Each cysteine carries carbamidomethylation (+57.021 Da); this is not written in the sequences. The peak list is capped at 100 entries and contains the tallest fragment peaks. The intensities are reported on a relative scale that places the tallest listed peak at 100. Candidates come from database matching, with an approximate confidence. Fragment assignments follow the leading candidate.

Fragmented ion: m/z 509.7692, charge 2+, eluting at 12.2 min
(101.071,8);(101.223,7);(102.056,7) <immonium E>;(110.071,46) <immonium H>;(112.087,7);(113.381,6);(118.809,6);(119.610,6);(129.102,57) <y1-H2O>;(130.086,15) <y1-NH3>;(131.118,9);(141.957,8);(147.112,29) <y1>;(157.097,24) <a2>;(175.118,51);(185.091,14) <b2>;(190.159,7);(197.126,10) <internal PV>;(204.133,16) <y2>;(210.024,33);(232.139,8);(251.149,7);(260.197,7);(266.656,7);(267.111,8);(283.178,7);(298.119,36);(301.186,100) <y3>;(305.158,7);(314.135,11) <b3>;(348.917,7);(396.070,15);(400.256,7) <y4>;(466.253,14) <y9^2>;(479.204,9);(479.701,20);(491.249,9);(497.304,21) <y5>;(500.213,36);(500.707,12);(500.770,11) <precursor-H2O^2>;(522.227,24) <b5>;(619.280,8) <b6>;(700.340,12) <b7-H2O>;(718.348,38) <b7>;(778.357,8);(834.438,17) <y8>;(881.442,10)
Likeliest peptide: SPEAHPVPGK
Probability correct: 99%
Molecular formula: C45H71N13O14
Calculated mass: 1017.5243 Da
Error: -0.5 ppm
Backbone bonds with an ion: 8 of 9
Neutral mass: 1017.524 Da
Order not fixed by the main ion series: A4-H5

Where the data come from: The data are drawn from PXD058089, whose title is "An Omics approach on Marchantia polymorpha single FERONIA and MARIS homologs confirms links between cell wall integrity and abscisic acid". Sample origin: Marchantia polymorpha. The sample: run type: fraction series; material: thallus with rhizoids; pooled conditions: Tak-1, Tak-2, Mpfer-1, Mpmri-1; extract: strong cation exchange fractionation; fraction: SCX fraction 8. Proteins were proteolysed with trypsin. Spectra from Q Exactive Plus, fragmentation method HCD.